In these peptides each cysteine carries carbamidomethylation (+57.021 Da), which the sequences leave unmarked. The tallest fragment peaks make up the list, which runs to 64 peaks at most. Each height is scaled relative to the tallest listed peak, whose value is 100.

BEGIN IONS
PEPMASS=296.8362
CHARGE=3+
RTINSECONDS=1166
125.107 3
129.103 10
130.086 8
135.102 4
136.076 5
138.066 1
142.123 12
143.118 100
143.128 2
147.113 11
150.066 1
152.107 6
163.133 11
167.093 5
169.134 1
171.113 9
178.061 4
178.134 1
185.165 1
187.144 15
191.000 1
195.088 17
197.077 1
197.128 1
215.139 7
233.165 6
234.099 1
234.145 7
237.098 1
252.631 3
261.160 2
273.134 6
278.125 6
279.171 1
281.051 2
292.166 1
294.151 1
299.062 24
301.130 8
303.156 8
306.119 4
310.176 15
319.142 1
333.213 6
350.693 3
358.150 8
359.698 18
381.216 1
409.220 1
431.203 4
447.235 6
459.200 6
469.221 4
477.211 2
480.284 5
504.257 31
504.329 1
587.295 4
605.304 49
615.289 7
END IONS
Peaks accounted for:
  129.103 y(1)-H2O
  130.086 y(1)-NH3
  136.076 imm(Y)
  143.118 a(2)
  147.113 y(1)
  167.093 int. GH-CO
  171.113 b(2)
  187.144 int. LT-CO
  195.088 int. GH
  197.128 int. LT-H2O
  215.139 int. LT
  252.631 y(4)++
  273.134 int. HY-CO
  292.166 y(2)-H2O
  294.151 y(5)-H2O++
  301.130 int. HY
  303.156 y(5)++
  310.176 y(2)
  350.693 y(6)-H2O++
  358.150 int. GHY
  359.698 y(6)++
  409.220 int. LTGH
  447.235 y(3)
  459.200 int. TGHY
  504.257 y(4)
  587.295 y(5)-H2O
  605.304 y(5)
Sequence: GILTGHYK (confidence 99%)
Mods: none
Theoretical neutral mass: 887.4865 Da
Precursor mass error: +0.3 ppm
Intensity explained: 72%
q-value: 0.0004

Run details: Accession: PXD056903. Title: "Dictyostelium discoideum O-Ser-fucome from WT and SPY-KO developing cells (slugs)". This sample is of Dictyostelium discoideum origin. Sample conditions: strain: AX3; genotype: wild type; treatment: immunoprecipitation with anti-O-Ser-fucose antibody; extract: anti-FOS immunoprecipitate. Peptides were produced with trypsin as the protease. Mass spectrometer Q Exactive Plus, fragmentation HCD.